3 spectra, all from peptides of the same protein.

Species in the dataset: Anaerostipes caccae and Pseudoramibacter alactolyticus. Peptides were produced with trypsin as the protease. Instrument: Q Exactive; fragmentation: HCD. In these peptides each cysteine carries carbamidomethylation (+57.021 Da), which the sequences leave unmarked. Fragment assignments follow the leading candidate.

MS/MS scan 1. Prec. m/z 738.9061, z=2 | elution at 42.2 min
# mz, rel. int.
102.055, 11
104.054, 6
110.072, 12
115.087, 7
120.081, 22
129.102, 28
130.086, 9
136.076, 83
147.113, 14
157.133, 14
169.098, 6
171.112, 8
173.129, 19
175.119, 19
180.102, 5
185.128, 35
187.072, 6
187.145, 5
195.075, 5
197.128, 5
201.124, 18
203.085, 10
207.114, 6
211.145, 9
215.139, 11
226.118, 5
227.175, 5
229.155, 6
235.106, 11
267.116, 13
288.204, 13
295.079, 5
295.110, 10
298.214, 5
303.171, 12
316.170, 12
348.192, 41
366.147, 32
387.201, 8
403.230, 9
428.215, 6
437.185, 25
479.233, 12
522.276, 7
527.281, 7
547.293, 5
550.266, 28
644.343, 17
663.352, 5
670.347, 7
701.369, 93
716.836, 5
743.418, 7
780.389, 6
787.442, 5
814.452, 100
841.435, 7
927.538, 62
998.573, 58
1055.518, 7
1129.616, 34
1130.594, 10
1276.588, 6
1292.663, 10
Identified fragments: 104.05 (immonium M) | 136.08 (immonium Y) | 157.13 (a_2) | 171.11 (int(IG)) | 175.12 (y_1) | 185.13 (b_2) | 203.09 (int(MA)) | 207.11 (int(AY-CO)) | 227.18 (int(II)) | 235.11 (int(AY)) | 267.12 (int(YM-CO)) | 288.20 (y_2) | 295.11 (int(YM)) | 298.21 (int(AII)) | 316.17 (int(MAI)) | 348.19 (b_3) | 366.15 (int(AYM)) | 437.19 (int(AYMA)) | 479.23 (b_4) | 522.28 (a_5) | 550.27 (b_5) | 644.34 (y_5) | 663.35 (b_6) | 701.37 (y_6) | 814.45 (y_7) | 927.54 (y_8) | 998.57 (y_9) | 1129.62 (y_10)
Candidate: IAYMAIIGNNQIR
Probability: 99%
Other possibilities: none found

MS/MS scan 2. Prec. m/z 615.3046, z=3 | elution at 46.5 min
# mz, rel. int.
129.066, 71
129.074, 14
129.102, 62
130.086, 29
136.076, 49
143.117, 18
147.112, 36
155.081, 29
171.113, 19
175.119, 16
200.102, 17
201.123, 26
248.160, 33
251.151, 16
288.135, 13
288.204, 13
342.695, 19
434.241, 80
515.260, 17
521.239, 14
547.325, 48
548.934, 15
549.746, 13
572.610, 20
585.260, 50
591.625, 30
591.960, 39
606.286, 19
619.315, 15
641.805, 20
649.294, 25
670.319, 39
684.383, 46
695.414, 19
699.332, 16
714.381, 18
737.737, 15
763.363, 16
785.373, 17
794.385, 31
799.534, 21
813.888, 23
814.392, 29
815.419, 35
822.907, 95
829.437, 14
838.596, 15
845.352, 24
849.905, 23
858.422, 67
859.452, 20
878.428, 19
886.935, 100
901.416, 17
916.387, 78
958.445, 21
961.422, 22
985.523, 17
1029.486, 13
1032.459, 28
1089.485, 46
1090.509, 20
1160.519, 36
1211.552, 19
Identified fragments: 129.07 (b_2) | 129.10 (y_1-H2O) | 130.09 (y_1-NH3) | 147.11 (y_1) | 200.10 (b_3) | 248.16 (y_2) | 251.15 (int(HL)) | 288.14 (int(WT)) | 342.70 (y_5^2+) | 434.24 (y_3) | 547.33 (y_4) | 548.93 (y_13^3+) | 591.63 (y_15^3+) | 591.96 (y_15^3+ 13C) | 649.29 (b_12^2+) | 684.38 (y_5) | 714.38 (y_11^2+) | 794.39 (y_12^2+) | 813.89 (y_13-H2O^2+) | 814.39 (y_13-NH3^2+) | 815.42 (y_6) | 822.91 (y_13^2+) | 849.91 (y_14-NH3^2+) | 858.42 (y_14^2+) | 878.43 (y_15-NH3^2+) | 886.94 (y_15^2+) | 916.39 (b_9) | 1029.49 (b_10) | 1160.52 (b_11)
Candidate: AGAGCIRDDIMHLWTK
Probability: 99%
Other possibilities: none found

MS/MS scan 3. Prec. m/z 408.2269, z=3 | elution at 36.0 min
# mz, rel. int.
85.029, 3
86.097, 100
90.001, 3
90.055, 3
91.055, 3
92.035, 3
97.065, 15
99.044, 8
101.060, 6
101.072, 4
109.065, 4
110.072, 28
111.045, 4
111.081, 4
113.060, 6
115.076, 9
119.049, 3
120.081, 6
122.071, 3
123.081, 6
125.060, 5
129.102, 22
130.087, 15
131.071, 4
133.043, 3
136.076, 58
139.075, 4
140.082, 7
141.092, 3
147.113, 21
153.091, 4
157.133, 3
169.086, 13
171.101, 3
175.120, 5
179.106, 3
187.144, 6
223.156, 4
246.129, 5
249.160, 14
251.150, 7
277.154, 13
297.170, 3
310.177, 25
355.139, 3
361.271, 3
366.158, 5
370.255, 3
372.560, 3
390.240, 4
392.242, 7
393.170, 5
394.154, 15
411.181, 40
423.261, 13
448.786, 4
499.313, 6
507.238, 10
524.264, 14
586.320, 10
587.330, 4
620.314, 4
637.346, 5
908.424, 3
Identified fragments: 86.10 (immonium L/I) | 110.07 (immonium H) | 129.10 (y_1-H2O) | 130.09 (y_1-NH3) | 133.04 (a_1) | 136.08 (immonium Y) | 147.11 (y_1) | 223.16 (int(LH-CO)) | 246.13 (a_2) | 249.16 (int(IY-CO)) | 251.15 (int(LH)) | 277.15 (int(IY)) | 310.18 (y_2) | 390.24 (int(IIY)) | 393.17 (b_3-H2O) | 411.18 (b_3) | 423.26 (y_3) | 524.26 (b_4) | 586.32 (y_4) | 637.35 (b_5)
Candidate: CLHIIYLYK
Probability: 99%
Other possibilities: none found

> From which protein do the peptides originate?
Alpha-1,4 glucan phosphorylase (glgP, B0M9V7, Anaerostipes caccae).

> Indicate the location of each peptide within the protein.
AGAGCIRDDIMHLWTK (40-55), IAYMAIIGNNQIR (407-419), CLHIIYLYK (559-567).

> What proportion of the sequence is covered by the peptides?
5% of the sequence (38 out of 817 residues).